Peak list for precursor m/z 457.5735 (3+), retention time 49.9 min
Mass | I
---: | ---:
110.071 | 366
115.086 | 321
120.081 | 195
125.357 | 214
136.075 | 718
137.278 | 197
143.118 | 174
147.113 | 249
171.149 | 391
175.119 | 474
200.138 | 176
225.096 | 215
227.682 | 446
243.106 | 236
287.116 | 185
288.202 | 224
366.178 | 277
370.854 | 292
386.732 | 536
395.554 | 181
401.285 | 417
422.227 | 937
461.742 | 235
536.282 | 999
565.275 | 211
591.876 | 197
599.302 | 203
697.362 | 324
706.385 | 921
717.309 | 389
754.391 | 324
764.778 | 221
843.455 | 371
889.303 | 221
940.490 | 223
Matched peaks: 175.12 = y1, 288.20 = y2, 401.29 = y3, 706.39 = y6, 422.23 = y7++, 536.28 = y9++, 395.55 = y10+++, 366.18 = internal DIH, 110.07 = imm H
Proposed peptides:
* EGLDIHSSMILR 0.99
Mods: none; Chemical formula: C58H99N17O19S; Theoretical neutral mass: 1369.7024 Da; Residues whose order the peaks leave open: E1-G2, D4-I5, S7-M9

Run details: The sample was prepared from Homo sapiens. Digestion enzyme: trypsin. Data were collected with HCD fragmentation on Orbitrap Exploris 480.